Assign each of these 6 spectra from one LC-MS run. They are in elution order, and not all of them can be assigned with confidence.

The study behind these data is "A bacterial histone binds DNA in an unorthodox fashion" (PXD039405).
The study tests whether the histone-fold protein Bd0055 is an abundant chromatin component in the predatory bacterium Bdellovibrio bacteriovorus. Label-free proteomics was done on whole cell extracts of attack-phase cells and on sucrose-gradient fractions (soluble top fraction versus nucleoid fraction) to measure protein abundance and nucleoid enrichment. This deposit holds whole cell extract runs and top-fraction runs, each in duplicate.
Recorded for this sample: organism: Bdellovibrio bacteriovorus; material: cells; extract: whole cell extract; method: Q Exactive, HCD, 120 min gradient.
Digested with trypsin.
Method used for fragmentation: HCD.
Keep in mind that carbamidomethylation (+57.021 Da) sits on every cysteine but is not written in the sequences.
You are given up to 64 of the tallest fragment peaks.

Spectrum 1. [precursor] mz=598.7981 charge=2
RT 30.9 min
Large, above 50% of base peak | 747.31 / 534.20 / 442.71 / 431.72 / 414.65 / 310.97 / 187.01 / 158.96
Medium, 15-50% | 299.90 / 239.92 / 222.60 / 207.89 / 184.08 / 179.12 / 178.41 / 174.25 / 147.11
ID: unassigned

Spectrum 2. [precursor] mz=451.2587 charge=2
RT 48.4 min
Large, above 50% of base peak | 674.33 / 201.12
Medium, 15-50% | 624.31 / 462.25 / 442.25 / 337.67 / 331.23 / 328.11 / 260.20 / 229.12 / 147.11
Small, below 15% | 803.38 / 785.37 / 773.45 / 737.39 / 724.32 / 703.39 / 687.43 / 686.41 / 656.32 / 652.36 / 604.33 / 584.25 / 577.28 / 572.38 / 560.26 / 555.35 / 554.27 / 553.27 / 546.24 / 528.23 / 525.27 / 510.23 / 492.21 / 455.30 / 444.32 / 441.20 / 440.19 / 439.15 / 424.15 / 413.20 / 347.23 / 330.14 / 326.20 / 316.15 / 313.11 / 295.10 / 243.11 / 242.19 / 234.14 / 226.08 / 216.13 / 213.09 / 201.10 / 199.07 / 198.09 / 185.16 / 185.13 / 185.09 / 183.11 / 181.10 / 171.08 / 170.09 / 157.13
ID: AGNITNLAK [unlikely, 25%] / QKNAELAK [unlikely, 5%]
Annotation for the first candidate: 147.11: y1; 201.12: y2-NH3; 226.08: b3-NH3; 243.11: b3; 331.23: y3; 442.25: parent-H2O^2; 553.27: b6-H2O; 554.27: b6-NH3; 737.39: b8-H2O; 773.45: y7
Likely also present: VEPDDLSK, charge 2, m/z 451.73; its peaks: 229.12: b2; 234.14: y2; 347.23: y3; 441.20: b4; 462.25: y4; 577.28: y5; 674.33: y6; 803.38: y7

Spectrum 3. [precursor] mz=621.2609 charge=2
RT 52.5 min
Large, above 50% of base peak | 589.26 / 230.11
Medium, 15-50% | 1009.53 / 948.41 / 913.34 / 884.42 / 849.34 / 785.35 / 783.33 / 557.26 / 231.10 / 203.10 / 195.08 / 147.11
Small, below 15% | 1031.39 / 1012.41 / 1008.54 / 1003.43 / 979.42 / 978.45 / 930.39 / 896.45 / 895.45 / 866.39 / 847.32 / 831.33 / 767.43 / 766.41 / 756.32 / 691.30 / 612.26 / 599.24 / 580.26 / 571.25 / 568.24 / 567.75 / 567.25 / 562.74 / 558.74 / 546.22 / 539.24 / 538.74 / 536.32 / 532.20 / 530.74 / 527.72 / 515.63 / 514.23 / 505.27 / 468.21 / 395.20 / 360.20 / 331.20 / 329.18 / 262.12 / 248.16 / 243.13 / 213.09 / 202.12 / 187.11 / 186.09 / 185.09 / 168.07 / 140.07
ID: no reliable match

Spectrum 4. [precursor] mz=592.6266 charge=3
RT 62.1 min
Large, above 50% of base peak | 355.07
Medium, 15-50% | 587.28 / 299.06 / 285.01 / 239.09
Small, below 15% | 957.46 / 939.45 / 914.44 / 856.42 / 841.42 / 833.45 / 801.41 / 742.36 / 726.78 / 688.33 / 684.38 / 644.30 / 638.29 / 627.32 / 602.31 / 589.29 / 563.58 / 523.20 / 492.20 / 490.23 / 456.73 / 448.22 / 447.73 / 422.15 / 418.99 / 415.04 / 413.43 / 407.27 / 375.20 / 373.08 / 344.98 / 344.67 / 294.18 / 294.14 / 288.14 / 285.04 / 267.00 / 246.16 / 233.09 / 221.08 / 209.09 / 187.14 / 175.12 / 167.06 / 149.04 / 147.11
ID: none found

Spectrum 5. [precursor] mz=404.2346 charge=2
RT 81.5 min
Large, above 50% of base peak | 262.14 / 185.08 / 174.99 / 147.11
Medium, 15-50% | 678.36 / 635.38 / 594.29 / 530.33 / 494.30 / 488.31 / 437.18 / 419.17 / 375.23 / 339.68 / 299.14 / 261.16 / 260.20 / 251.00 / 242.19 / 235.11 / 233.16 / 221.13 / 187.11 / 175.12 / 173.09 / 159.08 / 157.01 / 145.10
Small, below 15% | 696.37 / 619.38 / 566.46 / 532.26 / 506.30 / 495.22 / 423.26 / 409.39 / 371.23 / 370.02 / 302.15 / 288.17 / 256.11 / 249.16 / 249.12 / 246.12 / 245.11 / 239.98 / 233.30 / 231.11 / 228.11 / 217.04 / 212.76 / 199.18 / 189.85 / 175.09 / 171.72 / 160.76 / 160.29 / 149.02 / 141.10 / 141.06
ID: ATFLLKD [likely, 65%]
Annotation: 145.10: a2; 173.09: b2; 245.11: y2-NH3; 262.14: y2; 302.15: b3-H2O; 375.23: y3; 488.31: y4; 635.38: y5

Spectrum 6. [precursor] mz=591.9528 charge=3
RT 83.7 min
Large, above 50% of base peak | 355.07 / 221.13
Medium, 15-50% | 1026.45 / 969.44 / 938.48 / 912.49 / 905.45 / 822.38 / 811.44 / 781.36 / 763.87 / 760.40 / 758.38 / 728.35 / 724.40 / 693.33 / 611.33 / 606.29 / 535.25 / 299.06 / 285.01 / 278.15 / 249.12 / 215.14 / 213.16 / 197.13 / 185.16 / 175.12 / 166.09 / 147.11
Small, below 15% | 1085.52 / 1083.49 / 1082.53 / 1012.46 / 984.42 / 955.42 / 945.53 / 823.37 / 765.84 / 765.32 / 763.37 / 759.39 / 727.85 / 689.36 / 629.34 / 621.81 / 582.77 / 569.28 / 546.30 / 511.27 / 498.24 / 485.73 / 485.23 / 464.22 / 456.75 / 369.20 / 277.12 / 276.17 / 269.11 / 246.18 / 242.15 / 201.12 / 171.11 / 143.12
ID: TFAPDCHSVIEDGVVK [possible, 60%]
Annotation: 147.11: y1; 221.13: a2; 246.18: y2; 249.12: b2; 621.81: y11^2; 727.85: y13^2; 763.37: y14^2; 763.87: y14^2+i; 945.53: y9
Likely also present: ELAYMHAEGYAAGEMK, charge 3, m/z 590.93; its peaks: 278.15: y2; 464.22: y4; 535.25: y5; 606.29: y6; 955.42: y9; 1026.45: y10